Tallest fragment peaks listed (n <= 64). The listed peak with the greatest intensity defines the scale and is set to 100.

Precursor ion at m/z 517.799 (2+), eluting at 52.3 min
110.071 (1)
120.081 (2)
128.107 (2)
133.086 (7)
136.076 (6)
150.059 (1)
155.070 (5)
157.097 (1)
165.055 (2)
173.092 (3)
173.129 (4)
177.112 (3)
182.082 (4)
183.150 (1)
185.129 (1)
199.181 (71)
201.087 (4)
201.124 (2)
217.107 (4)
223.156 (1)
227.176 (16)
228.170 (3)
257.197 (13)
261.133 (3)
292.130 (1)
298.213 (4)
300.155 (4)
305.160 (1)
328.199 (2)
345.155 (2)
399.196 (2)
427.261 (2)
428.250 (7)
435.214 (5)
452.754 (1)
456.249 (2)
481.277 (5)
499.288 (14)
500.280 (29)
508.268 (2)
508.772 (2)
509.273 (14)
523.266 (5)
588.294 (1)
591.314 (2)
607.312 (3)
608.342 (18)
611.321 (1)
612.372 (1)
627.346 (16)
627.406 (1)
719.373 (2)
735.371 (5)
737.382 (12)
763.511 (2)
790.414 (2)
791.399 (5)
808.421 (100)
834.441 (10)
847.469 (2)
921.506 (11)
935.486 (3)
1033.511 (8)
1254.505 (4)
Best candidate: IIAEVKAQY [99%]
Chemical formula: C48H79N11O14 | Theoretical neutral mass: 1033.5808 Da | Intensity explained: 60% | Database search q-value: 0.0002 | Measured neutral mass: 1033.583 Da
Marked peaks:
182.082,y1
509.273,y4
608.342,y5
737.382,y6
808.421,y7
921.506,y8
227.176,b2
298.213,b3
292.130,y2-H2O
591.314,y5-NH3
719.373,y6-H2O
790.414,y7-H2O
791.399,y7-NH3
199.181,a2
173.092,internal AE-CO
185.129,internal IA
201.087,internal AE
228.170,internal VK
300.155,internal AEV
328.199,internal KAQ
136.076,imm. Y
Likely interfering peptide: VTVQEMVTK/2 at m/z 517.78, with b2 201.124, b4 428.250, y5 607.312, y6 735.371, y7 834.441, y8 935.486

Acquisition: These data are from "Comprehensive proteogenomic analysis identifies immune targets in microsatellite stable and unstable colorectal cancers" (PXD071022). Source species: Homo sapiens. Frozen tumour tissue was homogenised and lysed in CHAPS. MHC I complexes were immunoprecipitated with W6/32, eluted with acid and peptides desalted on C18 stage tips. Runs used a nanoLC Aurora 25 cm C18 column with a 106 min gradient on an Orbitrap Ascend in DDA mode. Recorded for this sample: material: primary tumor tissue (colon); clinical group: colorectal adenocarcinoma; extract: HLA class I peptides (W6/32 immunoprecipitation). The peptides were not produced by a protease digestion step. The mass spectrometer was Orbitrap Ascend.